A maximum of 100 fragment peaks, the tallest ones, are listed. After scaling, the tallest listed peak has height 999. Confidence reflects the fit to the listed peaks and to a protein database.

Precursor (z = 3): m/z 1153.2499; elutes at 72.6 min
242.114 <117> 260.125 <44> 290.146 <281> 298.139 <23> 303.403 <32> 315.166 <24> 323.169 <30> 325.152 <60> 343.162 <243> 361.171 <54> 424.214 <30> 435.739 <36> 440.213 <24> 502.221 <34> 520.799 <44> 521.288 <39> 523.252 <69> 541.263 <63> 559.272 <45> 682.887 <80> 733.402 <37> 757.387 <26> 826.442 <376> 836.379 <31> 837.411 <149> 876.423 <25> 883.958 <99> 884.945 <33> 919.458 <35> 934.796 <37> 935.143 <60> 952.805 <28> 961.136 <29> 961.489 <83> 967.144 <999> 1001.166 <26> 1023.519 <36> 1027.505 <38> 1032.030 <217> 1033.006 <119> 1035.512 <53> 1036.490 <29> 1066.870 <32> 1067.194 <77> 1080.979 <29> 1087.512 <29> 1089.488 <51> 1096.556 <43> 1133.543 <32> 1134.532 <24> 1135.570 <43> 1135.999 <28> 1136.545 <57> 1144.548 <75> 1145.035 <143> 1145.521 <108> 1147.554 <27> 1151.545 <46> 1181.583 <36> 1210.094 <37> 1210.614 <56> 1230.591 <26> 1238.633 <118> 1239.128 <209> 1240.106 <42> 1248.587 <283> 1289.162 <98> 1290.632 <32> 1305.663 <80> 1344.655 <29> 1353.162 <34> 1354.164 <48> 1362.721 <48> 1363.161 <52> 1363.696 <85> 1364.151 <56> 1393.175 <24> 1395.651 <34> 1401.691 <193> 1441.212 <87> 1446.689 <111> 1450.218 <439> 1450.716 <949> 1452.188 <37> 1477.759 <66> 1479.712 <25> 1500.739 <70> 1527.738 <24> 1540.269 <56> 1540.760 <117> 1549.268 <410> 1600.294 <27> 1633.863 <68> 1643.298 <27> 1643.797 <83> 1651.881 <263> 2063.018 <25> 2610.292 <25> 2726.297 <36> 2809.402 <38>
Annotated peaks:
290.146,y2
502.221,y4
757.387,y6
435.739,y7++
520.799,y9++
682.887,y12++
733.402,y13++
1651.881,y15
826.442,y15++
883.958,y16++
919.458,y17++
2063.018,y19
1032.030,y19++
1096.556,y20++
1181.583,y22++
1210.094,y23++
1238.633,y24++
1289.162,y25++
1353.162,y26++
1401.691,y27++
1450.218,y28++
1500.739,y29++
1549.268,y30++
1066.870,y31+++
1643.298,y32++
260.125,b3
361.171,b4
559.272,b6
1395.651,b15
1633.863,y15-H2O
1023.519,y19-NH3++
1144.548,y21-NH3++
1344.655,y26-NH3++
1393.175,y27-NH3++
1441.212,y28-H2O++
1540.269,y30-H2O++
1540.760,y30-NH3++
242.114,b3-H2O
343.162,b4-H2O
440.213,b5-H2O
541.263,b6-H2O
1136.545,b13-NH3
1248.587,b14-H2O
1147.554,parent-NH3+++
323.169,internal PPQ
424.214,internal TPPQ
1239.128,y24++ M+1
1450.716,y28++ M+1
1643.797,y32++ M+1
First choice: TASTPTPPQTGGGLEPQAN(deam)GETPQVAVIVRPDDR
Certainty: 99%
Modifications: deamidation on N19; Monoisotopic mass: 3456.7121 Da; Error: +4.6 ppm; Bond coverage: 23 of 33; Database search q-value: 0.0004; Order taken from the database: T1-A2, G13-L14, P16-Q17, G20-E21, P23-V25, A26-V27, V29-R30, P31-D32, D33-R34

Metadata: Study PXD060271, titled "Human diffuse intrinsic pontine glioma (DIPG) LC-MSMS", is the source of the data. Sample from Homo sapiens. Recorded for this sample: material: cells; extract: anti-Flag immunoprecipitation. Protein cleavage by trypsin. Fragmentation by HCD; spectra measured on Q Exactive HF.